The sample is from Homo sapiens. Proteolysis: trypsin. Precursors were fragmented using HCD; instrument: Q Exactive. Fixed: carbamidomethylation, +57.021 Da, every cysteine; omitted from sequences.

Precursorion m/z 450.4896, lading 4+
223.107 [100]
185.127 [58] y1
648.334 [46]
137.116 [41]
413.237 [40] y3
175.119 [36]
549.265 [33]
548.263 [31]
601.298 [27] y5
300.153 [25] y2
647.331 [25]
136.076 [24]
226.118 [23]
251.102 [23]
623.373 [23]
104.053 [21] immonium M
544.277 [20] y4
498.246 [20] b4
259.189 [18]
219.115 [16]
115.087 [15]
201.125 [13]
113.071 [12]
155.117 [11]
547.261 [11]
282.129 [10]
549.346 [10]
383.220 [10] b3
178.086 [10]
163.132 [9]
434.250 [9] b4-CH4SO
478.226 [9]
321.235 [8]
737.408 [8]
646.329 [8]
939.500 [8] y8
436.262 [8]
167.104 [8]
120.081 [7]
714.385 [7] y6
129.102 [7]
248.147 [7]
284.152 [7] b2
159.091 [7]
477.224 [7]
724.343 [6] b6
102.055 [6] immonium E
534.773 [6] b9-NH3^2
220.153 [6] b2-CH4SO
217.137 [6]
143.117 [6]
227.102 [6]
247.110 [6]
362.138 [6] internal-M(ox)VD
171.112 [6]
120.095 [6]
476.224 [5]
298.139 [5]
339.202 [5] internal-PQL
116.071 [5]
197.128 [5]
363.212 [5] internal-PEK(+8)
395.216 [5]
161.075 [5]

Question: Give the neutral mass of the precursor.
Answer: 1797.929 Da = 4 × (m/z − 1.00728).

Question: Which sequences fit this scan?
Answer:
  K(+8)M(ox)VDPEK(+8)PQLGMIDR(+10) (high, 99%)

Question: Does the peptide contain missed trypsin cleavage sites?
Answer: No missed cleavages.

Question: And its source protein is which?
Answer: Poly [ADP-ribose] polymerase 1 (PARP1, P09874), residues 142 to 156.

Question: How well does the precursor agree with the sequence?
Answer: Since the calculated m/z is 450.4905, the error works out to -1.9 ppm.